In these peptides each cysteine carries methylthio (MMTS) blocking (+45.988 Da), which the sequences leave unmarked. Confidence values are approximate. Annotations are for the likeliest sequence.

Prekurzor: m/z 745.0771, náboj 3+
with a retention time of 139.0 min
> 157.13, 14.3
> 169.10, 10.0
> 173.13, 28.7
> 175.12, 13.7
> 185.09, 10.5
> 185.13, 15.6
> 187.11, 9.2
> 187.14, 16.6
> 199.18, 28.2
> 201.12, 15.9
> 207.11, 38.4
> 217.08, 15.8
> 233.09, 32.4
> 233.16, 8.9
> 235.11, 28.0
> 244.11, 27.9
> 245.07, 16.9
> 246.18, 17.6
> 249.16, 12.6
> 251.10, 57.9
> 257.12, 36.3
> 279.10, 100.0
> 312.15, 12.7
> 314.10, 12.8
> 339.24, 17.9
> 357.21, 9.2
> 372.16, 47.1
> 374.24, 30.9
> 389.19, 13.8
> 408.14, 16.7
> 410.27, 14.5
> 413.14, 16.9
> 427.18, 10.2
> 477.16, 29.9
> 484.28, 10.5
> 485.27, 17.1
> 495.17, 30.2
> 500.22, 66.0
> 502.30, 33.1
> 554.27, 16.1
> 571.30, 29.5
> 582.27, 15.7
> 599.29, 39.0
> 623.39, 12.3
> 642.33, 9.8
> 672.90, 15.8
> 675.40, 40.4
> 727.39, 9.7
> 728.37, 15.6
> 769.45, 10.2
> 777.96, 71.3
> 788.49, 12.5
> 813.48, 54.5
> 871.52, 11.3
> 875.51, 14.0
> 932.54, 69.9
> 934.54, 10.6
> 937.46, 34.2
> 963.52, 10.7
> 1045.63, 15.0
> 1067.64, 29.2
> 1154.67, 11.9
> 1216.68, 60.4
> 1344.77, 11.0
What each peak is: 279.10 (b2) | 777.96 (y15^2+) | 932.54 (y9) | 1216.68 (y12) | 251.10 (a2) | 813.48 (y16^2+) | 675.40 (y6) | 495.17 (b4) | 477.16 (b4-18) | 173.13 (int SI-28) | 339.24 (int PLK) | 246.18 (y2) | 245.07 (int DE) | 408.14 (b3) | 201.12 (int SI) | 217.08 (int ES) | 672.90 (y13^2+) | 185.13 (int IA) | 1045.63 (y10) | 410.27 (int APLK) | 157.13 (int IA-28) | 875.51 (y8) | 788.49 (y7) | 623.39 (int PLKGNL) | 1344.77 (y13) | 769.45 (y15-17^2+) | 169.10 (int AP) | 642.33 (b12-18^2+)
Putative peptide: YDESIAPLKGNLGSLTSQLVK [95%]
PTMs: none; Chemical formula: C99H165N25O33; Mass error: +4.2 ppm; Intensity explained: 51%; Backbone bonds with an ion: 13 of 20; Neutral mass: 2232.209 Da; Order taken from the database: Y1-D2, P7-L8, G10-N11, T16-L19, V20-K21

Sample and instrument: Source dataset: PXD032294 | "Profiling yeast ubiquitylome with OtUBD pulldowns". The sample comes from Saccharomyces cerevisiae. The digestion used trypsin. Instrument | Q Exactive.